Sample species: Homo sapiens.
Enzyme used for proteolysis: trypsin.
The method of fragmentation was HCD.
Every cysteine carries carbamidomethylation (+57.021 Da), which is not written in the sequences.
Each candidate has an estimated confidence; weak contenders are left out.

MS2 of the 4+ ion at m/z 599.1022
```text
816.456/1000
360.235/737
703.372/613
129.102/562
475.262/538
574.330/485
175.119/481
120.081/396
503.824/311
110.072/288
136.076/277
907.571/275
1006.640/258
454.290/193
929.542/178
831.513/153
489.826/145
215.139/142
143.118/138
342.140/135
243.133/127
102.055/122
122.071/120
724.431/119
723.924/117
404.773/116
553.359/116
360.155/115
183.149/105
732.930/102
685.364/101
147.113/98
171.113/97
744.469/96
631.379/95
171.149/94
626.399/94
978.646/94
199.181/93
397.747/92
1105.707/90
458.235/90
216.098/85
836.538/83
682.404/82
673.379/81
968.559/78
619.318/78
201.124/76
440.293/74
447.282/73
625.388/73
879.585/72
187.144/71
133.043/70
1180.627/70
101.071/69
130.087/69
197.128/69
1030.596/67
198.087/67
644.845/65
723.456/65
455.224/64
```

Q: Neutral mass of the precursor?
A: In daltons, 2392.380, from (m/z − 1.00728) × 4.

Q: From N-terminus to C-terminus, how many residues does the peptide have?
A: Residue count: 22.

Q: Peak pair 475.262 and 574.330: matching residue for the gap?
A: Spacing 99.068 -> valine (V), residue mass 99.068.

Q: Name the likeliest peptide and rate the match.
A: IKDRLPLAVVGSNTIIEVN[Deamidated]GKR, near certain

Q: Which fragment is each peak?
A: 102.055 imm. E | 143.118 internal-AV-CO | 171.113 internal-AV | 175.119 y1 | 187.144 internal-TI-CO | 197.128 internal-TI-H2O | 198.087 internal-NT-H2O | 215.139 internal-TI | 216.098 internal-NT | 243.133 internal-IE | 360.235 y3 | 454.290 b8 2+ | 458.235 y4-NH3 | 475.262 y4 | 503.824 b9 2+ | 553.359 b10 2+ | 574.330 y5 | 625.388 b12 2+ | 626.399 b5 | 644.845 y12 2+ | 682.404 b13 2+ | 685.364 y6-H2O | 703.372 y6 | 723.456 b6 | 723.924 b14-H2O 2+ | 724.431 b14-H2O 2+ M+1 | 732.930 b14 2+ | 816.456 y7 | 836.538 b7 | 907.571 b8 | 929.542 y8 | 978.646 a9 | 1006.640 b9 | 1030.596 y9 | 1105.707 b10

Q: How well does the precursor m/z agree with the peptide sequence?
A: We calculate m/z 599.1023, so the error is -0.2 ppm.

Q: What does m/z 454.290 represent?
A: m/z 454.290 = b8 2+; the first 8 residues (IKDRLPLA), charge 2+.

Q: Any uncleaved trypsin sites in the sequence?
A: 3 skipped, after K2, R4 and K21.

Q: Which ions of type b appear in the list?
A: b5, b6, b7, b8, b9, b10, b12, b13 and b14.